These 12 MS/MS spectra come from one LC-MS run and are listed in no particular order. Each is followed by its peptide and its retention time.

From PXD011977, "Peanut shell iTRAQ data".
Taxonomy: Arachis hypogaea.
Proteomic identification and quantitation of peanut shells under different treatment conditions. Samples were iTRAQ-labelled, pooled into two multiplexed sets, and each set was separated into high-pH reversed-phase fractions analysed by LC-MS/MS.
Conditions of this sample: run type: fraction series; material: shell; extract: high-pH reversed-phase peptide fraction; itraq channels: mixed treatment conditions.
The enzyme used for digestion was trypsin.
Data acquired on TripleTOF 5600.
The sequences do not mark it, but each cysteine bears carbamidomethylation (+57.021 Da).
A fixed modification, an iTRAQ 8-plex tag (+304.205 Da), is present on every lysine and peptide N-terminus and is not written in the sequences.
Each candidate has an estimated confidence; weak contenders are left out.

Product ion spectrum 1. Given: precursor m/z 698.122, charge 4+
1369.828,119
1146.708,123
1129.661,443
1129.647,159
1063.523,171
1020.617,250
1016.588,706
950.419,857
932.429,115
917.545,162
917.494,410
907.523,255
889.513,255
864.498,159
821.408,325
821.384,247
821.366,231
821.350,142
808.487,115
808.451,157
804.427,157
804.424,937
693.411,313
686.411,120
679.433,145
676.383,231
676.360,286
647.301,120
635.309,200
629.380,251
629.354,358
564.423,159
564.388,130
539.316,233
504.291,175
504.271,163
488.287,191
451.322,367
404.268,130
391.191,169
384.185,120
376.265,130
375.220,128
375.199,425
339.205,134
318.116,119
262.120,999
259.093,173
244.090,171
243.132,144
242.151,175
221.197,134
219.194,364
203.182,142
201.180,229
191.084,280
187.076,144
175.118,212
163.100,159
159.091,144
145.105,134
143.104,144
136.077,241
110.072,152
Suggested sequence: AYHQIVLQILDQLEGEMISER, probability 99%
Matched peaks: 175.118 (y1), 391.191 (y3), 504.271 (y4), 635.309 (y5), 821.384 (y7), 950.419 (y8), 1063.523 (y9), 539.316 (b2), 676.383 (b3), 804.427 (b4), 917.494 (b5), 1016.588 (b6), 1129.661 (b7), 629.354 (b8++), 932.429 (y8-H2O), 889.513 (a5), 110.072 (imm. H), 136.077 (imm. Y)
Retention time: 60.2 min

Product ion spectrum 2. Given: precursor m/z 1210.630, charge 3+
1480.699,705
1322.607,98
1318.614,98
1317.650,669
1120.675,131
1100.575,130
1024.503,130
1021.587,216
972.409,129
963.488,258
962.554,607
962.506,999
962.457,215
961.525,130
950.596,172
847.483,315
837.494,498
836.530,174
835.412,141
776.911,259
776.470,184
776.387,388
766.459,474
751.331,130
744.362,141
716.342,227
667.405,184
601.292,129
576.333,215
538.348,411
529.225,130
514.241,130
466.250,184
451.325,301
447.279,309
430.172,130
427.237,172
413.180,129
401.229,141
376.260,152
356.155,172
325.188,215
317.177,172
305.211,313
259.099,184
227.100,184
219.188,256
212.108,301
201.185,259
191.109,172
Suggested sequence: AAESLADPEEYPNLFEDWQVALAVESK, probability 99%
Matched peaks: 451.325 (y1), 538.348 (y2), 667.405 (y3), 766.459 (y4), 837.494 (y5), 950.596 (y6), 1120.675 (y8), 447.279 (b2), 576.333 (b3), 847.483 (b6), 962.506 (b7), 1317.650 (b10), 1480.699 (b11), 961.525 (y14-NH3++), 227.100 (int PE), 325.188 (int PNL), 430.172 (int DWQ), 601.292 (int PNLFE), 305.211 (intact tag)
Retention time: 59.0 min

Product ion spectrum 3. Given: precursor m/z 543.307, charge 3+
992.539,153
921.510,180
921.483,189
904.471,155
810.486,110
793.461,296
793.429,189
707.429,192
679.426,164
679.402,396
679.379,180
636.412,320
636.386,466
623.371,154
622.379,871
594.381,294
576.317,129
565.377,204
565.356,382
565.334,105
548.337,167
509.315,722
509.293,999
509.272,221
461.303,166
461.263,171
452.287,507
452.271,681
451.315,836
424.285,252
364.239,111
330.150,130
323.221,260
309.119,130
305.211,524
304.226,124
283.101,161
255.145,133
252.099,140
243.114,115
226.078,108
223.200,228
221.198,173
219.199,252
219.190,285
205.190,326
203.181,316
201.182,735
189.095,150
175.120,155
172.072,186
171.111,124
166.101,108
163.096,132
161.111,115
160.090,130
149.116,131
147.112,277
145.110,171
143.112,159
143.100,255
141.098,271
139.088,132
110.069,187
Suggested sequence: FGLGNQAANK, probability 99%
Matched peaks: 451.315 (y1), 565.356 (y2), 636.386 (y3), 707.429 (y4), 452.287 (b1), 509.293 (b2), 622.379 (b3), 679.402 (b4), 793.461 (b5), 921.510 (b6), 992.539 (b7), 548.337 (y2-NH3), 904.471 (b6-NH3), 424.285 (a1), 594.381 (a3), 305.211 (intact tag)
Retention time: 14.6 min

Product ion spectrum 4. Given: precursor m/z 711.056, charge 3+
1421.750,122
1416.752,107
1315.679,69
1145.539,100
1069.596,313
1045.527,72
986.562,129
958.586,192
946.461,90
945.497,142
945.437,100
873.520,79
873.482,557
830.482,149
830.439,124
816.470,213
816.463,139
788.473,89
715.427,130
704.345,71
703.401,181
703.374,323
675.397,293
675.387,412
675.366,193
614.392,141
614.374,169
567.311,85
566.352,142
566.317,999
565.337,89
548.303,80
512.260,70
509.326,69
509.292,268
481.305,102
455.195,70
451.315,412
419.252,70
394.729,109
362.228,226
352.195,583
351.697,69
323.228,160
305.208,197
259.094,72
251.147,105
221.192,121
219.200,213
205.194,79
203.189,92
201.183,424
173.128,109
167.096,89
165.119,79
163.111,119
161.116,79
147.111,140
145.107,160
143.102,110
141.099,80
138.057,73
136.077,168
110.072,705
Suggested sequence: GFGHIGITVDDTYK, probability 99%
Matched peaks: 451.315 (y1), 614.374 (y2), 715.427 (y3), 830.439 (y4), 945.497 (y5), 1315.679 (y9), 362.228 (b1), 509.292 (b2), 566.317 (b3), 703.374 (b4), 352.195 (b4++), 816.470 (b5), 873.482 (b6), 986.562 (b7), 1416.752 (b11), 548.303 (b3-H2O), 1069.596 (b8-H2O), 481.305 (a2), 675.387 (a4), 251.147 (int HI), 110.072 (imm. H), 136.077 (imm. Y), 305.208 (intact tag)
Retention time: 26.8 min

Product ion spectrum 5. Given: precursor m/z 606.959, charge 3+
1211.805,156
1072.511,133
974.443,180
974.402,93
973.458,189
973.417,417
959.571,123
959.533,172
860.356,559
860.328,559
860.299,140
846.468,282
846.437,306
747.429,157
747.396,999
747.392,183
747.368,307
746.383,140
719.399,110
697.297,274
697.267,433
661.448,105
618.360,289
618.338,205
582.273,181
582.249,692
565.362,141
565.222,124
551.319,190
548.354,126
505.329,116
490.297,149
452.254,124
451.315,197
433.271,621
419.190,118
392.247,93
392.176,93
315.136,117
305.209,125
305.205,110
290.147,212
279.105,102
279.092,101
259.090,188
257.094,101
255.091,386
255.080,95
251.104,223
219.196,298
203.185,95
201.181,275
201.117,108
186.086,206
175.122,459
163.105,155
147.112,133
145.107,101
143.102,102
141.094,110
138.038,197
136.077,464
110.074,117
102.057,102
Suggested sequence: QGQEVLYDYEDR, probability 99%
Matched peaks: 175.122 (y1), 290.147 (y2), 419.190 (y3), 582.249 (y4), 697.267 (y5), 860.356 (y6), 973.417 (y7), 1072.511 (y8), 433.271 (b1), 490.297 (b2), 618.360 (b3), 747.392 (b4), 846.468 (b5), 959.533 (b6), 565.222 (y4-NH3), 719.399 (a4), 102.057 (imm. E), 136.077 (imm. Y)
Retention time: 19.6 min

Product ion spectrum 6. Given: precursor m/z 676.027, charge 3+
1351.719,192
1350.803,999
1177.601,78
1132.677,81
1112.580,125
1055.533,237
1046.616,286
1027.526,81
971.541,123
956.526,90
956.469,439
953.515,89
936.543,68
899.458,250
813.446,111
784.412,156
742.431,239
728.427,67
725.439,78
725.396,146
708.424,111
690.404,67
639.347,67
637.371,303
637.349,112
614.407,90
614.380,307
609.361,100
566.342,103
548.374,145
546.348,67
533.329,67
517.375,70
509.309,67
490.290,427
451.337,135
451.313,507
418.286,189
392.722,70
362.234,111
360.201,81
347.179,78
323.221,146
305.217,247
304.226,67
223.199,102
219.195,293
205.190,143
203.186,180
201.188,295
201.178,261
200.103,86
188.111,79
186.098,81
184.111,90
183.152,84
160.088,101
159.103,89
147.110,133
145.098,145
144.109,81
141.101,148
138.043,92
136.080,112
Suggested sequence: GQFFDGVGTAQYK, probability 99%
Matched peaks: 451.313 (y1), 614.380 (y2), 742.431 (y3), 971.541 (y6), 362.234 (b1), 490.290 (b2), 637.371 (b3), 899.458 (b5), 956.469 (b6), 1055.533 (b7), 1112.580 (b8), 609.361 (a3)
Retention time: 27.6 min

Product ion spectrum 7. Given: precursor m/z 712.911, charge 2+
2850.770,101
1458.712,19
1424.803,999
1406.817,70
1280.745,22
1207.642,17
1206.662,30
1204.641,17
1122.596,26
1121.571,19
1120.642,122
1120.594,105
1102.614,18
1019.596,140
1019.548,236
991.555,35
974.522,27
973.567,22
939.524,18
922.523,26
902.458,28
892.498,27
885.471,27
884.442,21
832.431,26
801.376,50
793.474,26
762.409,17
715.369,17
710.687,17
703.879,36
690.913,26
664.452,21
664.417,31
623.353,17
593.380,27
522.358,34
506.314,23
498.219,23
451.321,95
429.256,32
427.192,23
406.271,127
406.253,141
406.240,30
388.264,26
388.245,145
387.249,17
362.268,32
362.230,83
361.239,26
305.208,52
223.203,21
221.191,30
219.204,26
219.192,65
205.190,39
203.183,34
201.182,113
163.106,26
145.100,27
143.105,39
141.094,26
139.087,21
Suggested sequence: TPEEAAAK, probability 99%
Matched peaks: 451.321 (y1), 522.358 (y2), 664.417 (y4), 793.474 (y5), 922.523 (y6), 1019.548 (y7), 406.253 (b1), 832.431 (b5), 974.522 (b7), 885.471 (b6-H2O)
Retention time: 4.7 min

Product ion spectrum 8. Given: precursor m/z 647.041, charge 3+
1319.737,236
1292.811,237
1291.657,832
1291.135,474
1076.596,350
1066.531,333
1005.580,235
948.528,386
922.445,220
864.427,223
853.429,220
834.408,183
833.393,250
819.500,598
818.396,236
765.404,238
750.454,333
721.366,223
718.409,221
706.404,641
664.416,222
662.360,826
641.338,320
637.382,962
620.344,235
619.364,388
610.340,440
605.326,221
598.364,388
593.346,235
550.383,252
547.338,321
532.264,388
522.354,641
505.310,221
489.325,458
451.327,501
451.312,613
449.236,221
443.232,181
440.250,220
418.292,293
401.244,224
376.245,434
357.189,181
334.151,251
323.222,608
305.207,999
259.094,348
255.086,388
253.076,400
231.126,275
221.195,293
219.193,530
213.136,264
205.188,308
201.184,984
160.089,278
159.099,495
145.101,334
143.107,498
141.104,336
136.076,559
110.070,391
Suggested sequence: SINSLEQILDAK, probability 99%
Matched peaks: 451.312 (y1), 522.354 (y2), 637.382 (y3), 750.454 (y4), 619.364 (b3), 706.404 (b4), 819.500 (b5), 948.528 (b6), 1076.596 (b7), 620.344 (y3-NH3)
Retention time: 45.9 min

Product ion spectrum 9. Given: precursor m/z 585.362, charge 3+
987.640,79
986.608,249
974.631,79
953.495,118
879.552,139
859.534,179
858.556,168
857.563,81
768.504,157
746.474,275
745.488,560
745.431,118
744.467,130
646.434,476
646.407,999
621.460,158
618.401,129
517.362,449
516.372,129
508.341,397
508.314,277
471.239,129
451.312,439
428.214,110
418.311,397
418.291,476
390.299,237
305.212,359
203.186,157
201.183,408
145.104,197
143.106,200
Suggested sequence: IVEVLQFIGK, probability 99%
Matched peaks: 451.312 (y1), 508.341 (y2), 768.504 (y4), 418.291 (b1), 517.362 (b2), 646.407 (b3), 745.488 (b4), 858.556 (b5), 986.608 (b6), 390.299 (a1), 618.401 (a3), 305.212 (intact tag)
Retention time: 59.0 min

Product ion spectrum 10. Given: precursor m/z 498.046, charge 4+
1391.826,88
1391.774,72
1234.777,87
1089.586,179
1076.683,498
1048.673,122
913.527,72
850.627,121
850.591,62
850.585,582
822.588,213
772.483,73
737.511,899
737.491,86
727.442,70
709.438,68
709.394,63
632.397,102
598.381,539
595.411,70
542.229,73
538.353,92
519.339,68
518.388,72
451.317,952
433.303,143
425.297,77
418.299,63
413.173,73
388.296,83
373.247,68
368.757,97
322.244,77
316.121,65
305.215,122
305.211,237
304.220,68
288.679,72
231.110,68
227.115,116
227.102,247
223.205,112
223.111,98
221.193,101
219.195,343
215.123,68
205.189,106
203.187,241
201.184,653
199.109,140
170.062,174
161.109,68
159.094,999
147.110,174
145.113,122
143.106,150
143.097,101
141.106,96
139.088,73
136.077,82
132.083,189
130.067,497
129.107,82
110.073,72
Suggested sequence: KLPEWEFK, probability 99%
Matched peaks: 451.317 (y1), 598.381 (y2), 727.442 (y3), 913.527 (y4), 737.511 (b1), 850.591 (b2), 1076.683 (b4), 1391.826 (b6), 433.303 (y1-H2O), 822.588 (a2), 159.094 (imm. W), 305.211 (intact tag)
Retention time: 26.4 min

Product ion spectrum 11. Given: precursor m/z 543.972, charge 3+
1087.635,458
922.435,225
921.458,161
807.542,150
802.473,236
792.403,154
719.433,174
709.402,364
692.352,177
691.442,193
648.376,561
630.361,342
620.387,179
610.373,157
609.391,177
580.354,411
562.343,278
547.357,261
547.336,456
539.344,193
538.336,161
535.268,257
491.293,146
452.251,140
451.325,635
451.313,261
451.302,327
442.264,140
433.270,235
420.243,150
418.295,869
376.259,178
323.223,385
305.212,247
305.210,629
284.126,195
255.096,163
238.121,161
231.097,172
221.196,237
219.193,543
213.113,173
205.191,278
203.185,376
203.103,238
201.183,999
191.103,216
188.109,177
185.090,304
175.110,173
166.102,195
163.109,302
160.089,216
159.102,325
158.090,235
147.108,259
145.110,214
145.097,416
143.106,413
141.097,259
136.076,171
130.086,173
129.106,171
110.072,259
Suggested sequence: LETATTEEK, probability 99%
Matched peaks: 451.313 (y1), 580.354 (y2), 709.402 (y3), 418.295 (b1), 547.336 (b2), 648.376 (b3), 719.433 (b4), 562.343 (y2-H2O), 630.361 (b3-H2O), 802.473 (b5-H2O), 620.387 (a3), 305.210 (intact tag)
Retention time: 10.2 min

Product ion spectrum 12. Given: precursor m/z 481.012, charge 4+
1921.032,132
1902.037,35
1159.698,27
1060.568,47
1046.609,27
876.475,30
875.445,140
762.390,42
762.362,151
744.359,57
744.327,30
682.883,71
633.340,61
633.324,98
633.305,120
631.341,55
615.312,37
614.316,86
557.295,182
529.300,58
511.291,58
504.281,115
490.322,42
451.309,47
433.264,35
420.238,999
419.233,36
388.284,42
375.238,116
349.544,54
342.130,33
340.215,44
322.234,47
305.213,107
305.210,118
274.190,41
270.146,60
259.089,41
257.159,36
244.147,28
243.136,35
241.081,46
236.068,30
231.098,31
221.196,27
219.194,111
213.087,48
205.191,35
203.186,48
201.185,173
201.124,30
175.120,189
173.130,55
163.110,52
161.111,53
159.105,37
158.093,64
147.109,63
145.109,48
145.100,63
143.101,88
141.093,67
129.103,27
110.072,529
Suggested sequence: DHGKLEEETVR, probability 99%
Matched peaks: 175.120 (y1), 274.190 (y2), 375.238 (y3), 504.281 (y4), 633.324 (y5), 762.362 (y6), 875.445 (y7), 682.883 (y9++), 420.238 (b1), 557.295 (b2), 614.316 (b3), 1046.609 (b4), 349.544 (b4+++), 1159.698 (b5), 158.093 (y1-NH3), 257.159 (y2-NH3), 615.312 (y5-H2O), 744.359 (y6-H2O), 270.146 (b2-H2O++), 529.300 (a2), 201.124 (int TV), 213.087 (int ET-H2O), 231.098 (int ET), 243.136 (int LE), 110.072 (imm. H), 305.213 (intact tag)
Retention time: 5.0 min